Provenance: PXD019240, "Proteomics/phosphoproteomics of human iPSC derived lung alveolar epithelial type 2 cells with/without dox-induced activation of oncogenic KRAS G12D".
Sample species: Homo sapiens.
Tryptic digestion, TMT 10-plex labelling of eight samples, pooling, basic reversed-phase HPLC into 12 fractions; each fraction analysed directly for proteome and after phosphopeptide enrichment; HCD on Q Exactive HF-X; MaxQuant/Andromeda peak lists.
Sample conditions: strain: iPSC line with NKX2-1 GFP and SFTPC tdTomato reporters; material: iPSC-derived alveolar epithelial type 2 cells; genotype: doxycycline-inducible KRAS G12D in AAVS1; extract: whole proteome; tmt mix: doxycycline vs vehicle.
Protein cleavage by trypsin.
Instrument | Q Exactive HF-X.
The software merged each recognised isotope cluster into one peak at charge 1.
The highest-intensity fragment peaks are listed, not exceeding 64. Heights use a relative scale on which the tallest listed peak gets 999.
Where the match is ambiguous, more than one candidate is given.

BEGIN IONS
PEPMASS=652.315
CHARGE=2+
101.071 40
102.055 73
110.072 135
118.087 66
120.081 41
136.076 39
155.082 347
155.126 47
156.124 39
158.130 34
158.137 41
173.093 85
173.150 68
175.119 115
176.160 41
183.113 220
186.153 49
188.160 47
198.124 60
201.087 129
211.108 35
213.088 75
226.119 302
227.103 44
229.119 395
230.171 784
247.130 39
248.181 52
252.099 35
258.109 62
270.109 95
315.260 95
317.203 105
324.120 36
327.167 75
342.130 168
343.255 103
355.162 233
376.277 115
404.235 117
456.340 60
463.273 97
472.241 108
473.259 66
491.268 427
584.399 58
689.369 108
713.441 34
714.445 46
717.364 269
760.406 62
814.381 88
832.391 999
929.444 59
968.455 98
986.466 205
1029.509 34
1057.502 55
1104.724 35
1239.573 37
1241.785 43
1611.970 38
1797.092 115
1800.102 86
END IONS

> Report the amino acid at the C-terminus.
Valine, symbol V.

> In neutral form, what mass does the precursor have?
The m/z less the proton mass (1.00728), all multiplied by 2, is 1302.615 Da.

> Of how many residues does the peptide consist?
Number of residues: 11.

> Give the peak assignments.
102.055 = immonium E; 118.087 = y_1; 155.082 = internal PG; 173.093 = internal AE-28; 201.087 = internal AE; 213.088 = internal DP; 226.119 = internal PGA; 227.103 = internal PE; 229.119 = y_2-18; 230.171 = tag ion; 247.130 = y_2; 258.109 = internal GAE; 270.109 = internal DPG; 317.203 = b_1; 324.120 = internal PED-18; 342.130 = internal PED; 355.162 = internal PGAE; 404.235 = b_2; 463.273 = a_3; 472.241 = y_5; 473.259 = b_3-18; 491.268 = b_3; 689.369 = a_5; 717.364 = b_5; 814.381 = b_6-18; 832.391 = b_6; 929.444 = b_7; 968.455 = b_8-18; 986.466 = b_8; 1029.509 = a_9; 1057.502 = b_9

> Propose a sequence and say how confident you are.
(tmt)-SSSPEDPGAEV, probability 99%

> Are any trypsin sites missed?
No.